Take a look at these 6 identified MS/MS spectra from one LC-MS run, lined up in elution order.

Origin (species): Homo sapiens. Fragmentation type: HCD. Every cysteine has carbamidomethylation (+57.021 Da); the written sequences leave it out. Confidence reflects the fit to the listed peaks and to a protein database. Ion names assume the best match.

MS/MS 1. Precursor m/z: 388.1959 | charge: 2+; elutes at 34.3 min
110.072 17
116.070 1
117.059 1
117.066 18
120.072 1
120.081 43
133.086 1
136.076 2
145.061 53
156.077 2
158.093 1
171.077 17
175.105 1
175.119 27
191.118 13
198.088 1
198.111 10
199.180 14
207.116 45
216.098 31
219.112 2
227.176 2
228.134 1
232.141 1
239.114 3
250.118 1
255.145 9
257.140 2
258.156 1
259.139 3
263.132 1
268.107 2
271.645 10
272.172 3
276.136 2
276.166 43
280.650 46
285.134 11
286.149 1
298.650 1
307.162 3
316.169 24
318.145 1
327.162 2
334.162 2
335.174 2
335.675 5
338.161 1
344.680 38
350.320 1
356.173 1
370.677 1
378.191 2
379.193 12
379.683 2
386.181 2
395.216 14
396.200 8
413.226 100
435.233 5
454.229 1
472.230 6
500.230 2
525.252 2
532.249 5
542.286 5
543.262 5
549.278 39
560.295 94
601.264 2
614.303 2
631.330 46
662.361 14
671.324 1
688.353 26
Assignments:
175.119 → y1
276.166 → y2
413.226 → y3
560.295 → y4
280.650 → y4++
631.330 → y5
316.169 → y5++
688.353 → y6
344.680 → y6++
145.061 → b2
216.098 → b3
500.230 → b5
158.093 → y1-NH3
258.156 → y2-H2O
259.139 → y2-NH3
395.216 → y3-H2O
396.200 → y3-NH3
542.286 → y4-H2O
543.262 → y4-NH3
271.645 → y4-H2O++
614.303 → y5-NH3
307.162 → y5-H2O++
671.324 → y6-NH3
335.675 → y6-H2O++
198.088 → b3-H2O
117.066 → a2
472.230 → a5
379.193 → precursor-H2O++
379.683 → precursor-NH3++
191.118 → AF-CO internal
219.112 → AF internal
239.114 → HT internal
257.140 → FH-CO internal
276.136 → GAF internal
285.134 → FH internal
356.173 → AFH internal
386.181 → FHT internal
110.072 → imm(H)
120.081 → imm(F)
Sequence: SGAFHTR [very strong]
Calculated mass: 774.3773 Da; Taxon: Homo sapiens

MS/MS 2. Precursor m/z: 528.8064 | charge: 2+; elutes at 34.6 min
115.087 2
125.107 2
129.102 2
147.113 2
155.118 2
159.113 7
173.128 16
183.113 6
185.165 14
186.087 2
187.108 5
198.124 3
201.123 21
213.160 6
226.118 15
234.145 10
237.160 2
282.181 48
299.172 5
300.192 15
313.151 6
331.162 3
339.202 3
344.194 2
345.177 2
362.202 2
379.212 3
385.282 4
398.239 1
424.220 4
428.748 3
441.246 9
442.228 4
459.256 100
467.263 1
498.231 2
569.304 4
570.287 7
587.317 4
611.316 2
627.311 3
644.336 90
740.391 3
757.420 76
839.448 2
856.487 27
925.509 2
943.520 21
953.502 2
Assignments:
147.113 → y1
234.145 → y2
362.202 → y3
459.256 → y4
587.317 → y5
644.336 → y6
757.420 → y7
379.212 → y7++
856.487 → y8
428.748 → y8++
943.520 → y9
201.123 → b2
300.192 → b3
129.102 → y1-H2O
344.194 → y3-H2O
345.177 → y3-NH3
441.246 → y4-H2O
442.228 → y4-NH3
569.304 → y5-H2O
570.287 → y5-NH3
627.311 → y6-NH3
740.391 → y7-NH3
925.509 → y9-H2O
183.113 → b2-H2O
282.181 → b3-H2O
173.128 → a2
159.113 → SV-CO internal
185.165 → VL-CO internal
186.087 → GQ internal
187.108 → SV internal
198.124 → QP-CO internal
213.160 → VL internal
226.118 → QP internal
299.172 → LGQ internal
313.151 → PQS internal
398.239 → VLGQ internal
Sequence: LSVLGQPQSK [very strong]
Calculated mass: 1055.5975 Da; Taxon: Homo sapiens

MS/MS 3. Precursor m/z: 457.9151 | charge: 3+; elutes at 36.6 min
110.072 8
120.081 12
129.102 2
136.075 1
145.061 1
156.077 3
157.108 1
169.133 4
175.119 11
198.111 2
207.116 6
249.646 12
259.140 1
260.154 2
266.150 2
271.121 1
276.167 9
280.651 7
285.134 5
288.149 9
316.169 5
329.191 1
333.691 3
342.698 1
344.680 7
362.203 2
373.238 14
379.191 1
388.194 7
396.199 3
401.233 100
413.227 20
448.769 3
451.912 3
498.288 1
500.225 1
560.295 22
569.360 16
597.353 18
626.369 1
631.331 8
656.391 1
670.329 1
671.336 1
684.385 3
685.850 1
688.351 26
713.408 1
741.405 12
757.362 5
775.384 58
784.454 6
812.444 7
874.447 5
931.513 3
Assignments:
175.119 → y1
276.167 → y2
413.227 → y3
207.116 → y3++
560.295 → y4
280.651 → y4++
631.331 → y5
316.169 → y5++
688.351 → y6
344.680 → y6++
775.384 → y7
388.194 → y7++
874.447 → y8
288.149 → b2
401.233 → b3
498.288 → b4
249.646 → b4++
597.353 → b5
684.385 → b6
342.698 → b6++
741.405 → b7
812.444 → b8
157.108 → y1-H2O
259.140 → y2-NH3
396.199 → y3-NH3
198.111 → y3-H2O++
379.191 → y7-H2O++
271.121 → b2-NH3
333.691 → b6-H2O++
362.203 → b7-H2O++
260.154 → a2
373.238 → a3
569.360 → a5
656.391 → a6
713.408 → a7
784.454 → a8
451.912 → precursor-H2O+++
145.061 → SG internal
285.134 → FH internal
110.072 → imm(H)
120.081 → imm(F)
Sequence: RMLPVSGAFHTR [very strong]
Calculated mass: 1370.7241 Da; Taxon: Homo sapiens

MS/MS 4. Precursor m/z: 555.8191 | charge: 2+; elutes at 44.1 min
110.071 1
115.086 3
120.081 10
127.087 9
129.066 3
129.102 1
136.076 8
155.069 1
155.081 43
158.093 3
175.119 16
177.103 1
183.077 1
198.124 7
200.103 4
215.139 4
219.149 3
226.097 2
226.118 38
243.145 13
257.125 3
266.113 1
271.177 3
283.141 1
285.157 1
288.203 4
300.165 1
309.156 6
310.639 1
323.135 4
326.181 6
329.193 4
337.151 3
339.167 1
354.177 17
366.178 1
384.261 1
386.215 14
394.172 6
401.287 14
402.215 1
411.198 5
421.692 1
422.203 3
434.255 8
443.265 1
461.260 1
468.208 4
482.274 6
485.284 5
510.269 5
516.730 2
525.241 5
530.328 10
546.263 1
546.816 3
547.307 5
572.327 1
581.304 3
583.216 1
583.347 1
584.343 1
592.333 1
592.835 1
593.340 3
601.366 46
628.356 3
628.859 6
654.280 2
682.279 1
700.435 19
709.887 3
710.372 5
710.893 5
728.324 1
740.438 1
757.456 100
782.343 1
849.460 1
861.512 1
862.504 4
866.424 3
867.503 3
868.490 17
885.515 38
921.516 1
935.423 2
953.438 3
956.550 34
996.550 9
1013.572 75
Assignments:
175.119 → y1
288.203 → y2
401.287 → y3
530.328 → y4
601.366 → y5
700.435 → y6
757.456 → y7
885.515 → y8
443.265 → y8++
956.550 → y9
1013.572 → y10
155.081 → b2
226.118 → b3
354.177 → b4
411.198 → b5
510.269 → b6
581.304 → b7
158.093 → y1-NH3
271.177 → y2-NH3
384.261 → y3-NH3
584.343 → y5-NH3
867.503 → y8-H2O
868.490 → y8-NH3
434.255 → y8-H2O++
996.550 → y10-NH3
337.151 → b4-NH3
394.172 → b5-NH3
127.087 → a2
198.124 → a3
326.181 → a4
482.274 → a6
546.816 → precursor-H2O++
547.307 → precursor-NH3++
129.066 → GA internal
200.103 → AQ internal
257.125 → GAQ internal
285.157 → QGV internal
Sequence: PGAQGVAELLR [very strong]
Calculated mass: 1109.6193 Da; Taxon: Homo sapiens

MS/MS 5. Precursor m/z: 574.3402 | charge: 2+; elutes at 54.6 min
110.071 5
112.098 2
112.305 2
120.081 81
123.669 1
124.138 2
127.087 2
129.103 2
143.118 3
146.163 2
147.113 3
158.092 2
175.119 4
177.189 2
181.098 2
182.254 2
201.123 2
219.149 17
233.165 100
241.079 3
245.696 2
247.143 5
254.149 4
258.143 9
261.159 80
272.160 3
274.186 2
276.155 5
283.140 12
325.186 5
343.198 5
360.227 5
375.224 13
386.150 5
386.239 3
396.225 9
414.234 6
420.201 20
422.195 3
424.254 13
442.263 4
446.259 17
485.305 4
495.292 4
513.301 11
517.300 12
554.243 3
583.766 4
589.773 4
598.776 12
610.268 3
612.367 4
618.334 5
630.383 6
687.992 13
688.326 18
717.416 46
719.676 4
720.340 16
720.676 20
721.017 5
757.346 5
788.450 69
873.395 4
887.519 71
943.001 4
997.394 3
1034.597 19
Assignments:
147.113 → y1
276.155 → y2
375.224 → y3
446.259 → y4
517.300 → y5
630.383 → y6
717.416 → y7
788.450 → y8
887.519 → y9
1034.597 → y10
261.159 → b2
360.227 → b3
129.103 → y1-H2O
258.143 → y2-H2O
612.367 → y6-H2O
233.165 → a2
201.123 → SL internal
219.149 → FV-CO internal
247.143 → FV internal
254.149 → ASL-H2O internal
272.160 → ASL internal
343.198 → ASLA internal
120.081 → imm(F)
Sequence: IFVASLAAVEK [very strong]
Calculated mass: 1146.6649 Da; Taxon: Homo sapiens

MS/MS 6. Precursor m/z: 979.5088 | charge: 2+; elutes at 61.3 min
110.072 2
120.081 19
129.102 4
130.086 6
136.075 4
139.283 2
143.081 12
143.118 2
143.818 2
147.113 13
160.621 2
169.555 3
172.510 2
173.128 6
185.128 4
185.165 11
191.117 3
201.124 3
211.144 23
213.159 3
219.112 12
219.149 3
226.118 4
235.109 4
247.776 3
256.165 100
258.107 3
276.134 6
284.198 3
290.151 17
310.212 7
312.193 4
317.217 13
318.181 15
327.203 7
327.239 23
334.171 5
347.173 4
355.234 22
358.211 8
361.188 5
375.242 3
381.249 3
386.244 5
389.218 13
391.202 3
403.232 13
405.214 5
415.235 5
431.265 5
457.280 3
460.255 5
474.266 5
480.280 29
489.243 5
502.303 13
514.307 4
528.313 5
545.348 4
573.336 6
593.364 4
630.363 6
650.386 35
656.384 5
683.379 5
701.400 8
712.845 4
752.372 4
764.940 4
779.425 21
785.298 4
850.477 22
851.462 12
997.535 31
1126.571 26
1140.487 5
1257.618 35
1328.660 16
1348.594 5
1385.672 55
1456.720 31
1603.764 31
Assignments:
147.113 → y1
317.217 → y3
480.280 → y4
593.364 → y5
650.386 → y6
779.425 → y7
850.477 → y8
997.535 → y9
1126.571 → y10
1257.618 → y11
1328.660 → y12
1385.672 → y13
1456.720 → y14
1603.764 → y15
143.081 → b2
256.165 → b3
355.234 → b4
502.303 → b5
573.336 → b6
630.363 → b7
701.400 → b8
129.102 → y1-H2O
130.086 → y1-NH3
683.379 → b8-H2O
327.239 → a4
545.348 → a6
185.128 → AL internal
185.165 → LV-CO internal
191.117 → FA-CO internal
213.159 → LV internal
219.112 → FA internal
235.109 → YA internal
258.107 → AEG internal
276.134 → FAG internal
284.198 → ALV internal
318.181 → VFA internal
347.173 → FAGA internal
405.214 → GLYA internal
431.265 → ALVF internal
120.081 → imm(F)
136.075 → imm(Y)
Sequence: AALVFAGAMEFAEGLYAVK [very strong]
Calculated mass: 1957.0019 Da; Taxon: Homo sapiens